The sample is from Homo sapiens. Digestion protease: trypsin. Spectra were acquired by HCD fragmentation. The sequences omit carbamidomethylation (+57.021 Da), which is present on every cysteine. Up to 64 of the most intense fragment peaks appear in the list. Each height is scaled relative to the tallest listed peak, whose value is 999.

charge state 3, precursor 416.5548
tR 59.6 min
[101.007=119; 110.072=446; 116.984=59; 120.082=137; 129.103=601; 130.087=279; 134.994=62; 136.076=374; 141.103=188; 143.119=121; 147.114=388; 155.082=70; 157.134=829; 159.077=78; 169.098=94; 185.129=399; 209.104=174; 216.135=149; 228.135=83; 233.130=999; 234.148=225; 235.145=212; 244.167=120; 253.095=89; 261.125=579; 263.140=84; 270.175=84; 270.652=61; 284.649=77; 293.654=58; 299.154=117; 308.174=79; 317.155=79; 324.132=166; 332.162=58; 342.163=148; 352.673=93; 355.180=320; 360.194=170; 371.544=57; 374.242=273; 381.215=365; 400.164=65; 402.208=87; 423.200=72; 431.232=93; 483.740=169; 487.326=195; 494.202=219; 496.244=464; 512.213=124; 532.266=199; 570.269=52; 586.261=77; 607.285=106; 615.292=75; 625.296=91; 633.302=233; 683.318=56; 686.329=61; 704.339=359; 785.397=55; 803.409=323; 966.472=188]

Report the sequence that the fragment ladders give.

The precursor ion at m/z 416.5548 carries charge 3+, so its neutral mass is 1246.643 Da.

y series, read from the C-terminus, beginning at water plus a proton (19.018):
y1 147.114: +128.096 = K
y2 234.148: +87.034 = S
y3 381.215: +147.067 = F
y4 496.244: +115.029 = perhaps D
y5 633.302: +137.058 = H
y6 704.339: +71.037 = A
y7 803.409: +99.070 = V
y8 966.472: +163.063 = Y
Step from the final y ion to the whole peptide (MH+): 281.18 = a gap of unknown composition

Sequence with mass gaps: <281.18>YVAH<115.029>FSK.

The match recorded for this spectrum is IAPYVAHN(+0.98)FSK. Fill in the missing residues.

281.18 Da is IAP, whose residues add up to 281.174.
115.029 Da is N(+0.98), whose residues add up to 115.027.
Total: 1246.635 Da calculated, 1246.643 Da from the precursor.

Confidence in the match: confident, 99%
Marked peaks: 110.072 (Imm-H) | 120.082 (Imm-F) | 129.103 (y1-H2O) | 130.087 (y1-NH3) | 136.076 (Imm-Y) | 141.103 (int(AP-CO)) | 147.114 (y1) | 157.134 (a2) | 169.098 (int(AP)) | 185.129 (b2) | 209.104 (int(AH)) | 216.135 (y2-H2O) | 233.130 (int(PY-CO)) | 234.148 (y2) | 235.145 (int(YV-CO)) | 253.095 (int(HN(+0.98))) | 261.125 (int(PY)) | 263.140 (int(YV)) | 308.174 (int(VAH)) | 317.155 (y5²⁺) | 324.132 (int(AHN(+0.98))) | 332.162 (int(APY)) | 352.673 (y6²⁺) | 355.180 (y9³⁺) | 360.194 (int(PYV)) | 381.215 (y3) | 400.164 (int(HN(+0.98)F)) | 402.208 (y7²⁺) | 423.200 (int(VAHN(+0.98))) | 431.232 (int(APYV)) | 483.740 (y8²⁺) | 496.244 (y4) | 532.266 (y9²⁺) | 615.292 (y5-H2O) | 633.302 (y5) | 683.318 (int(PYVAHN(+0.98))) | 686.329 (y6-H2O) | 704.339 (y6) | 785.397 (y7-H2O) | 803.409 (y7) | 966.472 (y8)